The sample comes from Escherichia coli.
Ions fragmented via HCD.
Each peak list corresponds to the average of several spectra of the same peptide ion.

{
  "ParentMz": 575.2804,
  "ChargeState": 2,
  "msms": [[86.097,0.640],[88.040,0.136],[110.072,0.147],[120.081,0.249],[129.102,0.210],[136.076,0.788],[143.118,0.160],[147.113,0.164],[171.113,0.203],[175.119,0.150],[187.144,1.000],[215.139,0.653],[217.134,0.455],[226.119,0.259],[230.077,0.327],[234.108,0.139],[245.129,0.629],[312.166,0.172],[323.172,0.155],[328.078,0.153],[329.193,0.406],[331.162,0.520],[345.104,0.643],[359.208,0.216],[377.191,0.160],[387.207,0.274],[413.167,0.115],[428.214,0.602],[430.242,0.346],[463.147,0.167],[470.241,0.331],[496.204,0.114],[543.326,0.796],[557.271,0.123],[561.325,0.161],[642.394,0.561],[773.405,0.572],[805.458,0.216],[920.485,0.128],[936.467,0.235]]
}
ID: DNDYVLTPGR
How sure: confident
PTMs: none | Molecular formula: C49H76N14O18 | Bond coverage: 7 of 9 | Stretches of unproven order: D1-N2, P8-G9
Matched peaks: {"y1+": 175.119, "y3+": 329.193, "y4+": 430.242, "y5+": 543.326, "y6+": 642.394, "y7+": 805.458, "y8+": 920.485, "b2+": 230.077, "b3+": 345.104, "y3-NH3+": 312.166, "b3-NH3+": 328.078, "a1+": 88.040, "internal LT-CO": 187.144, "internal LT": 215.139, "L/I immonium": 86.097, "Y immonium": 136.076}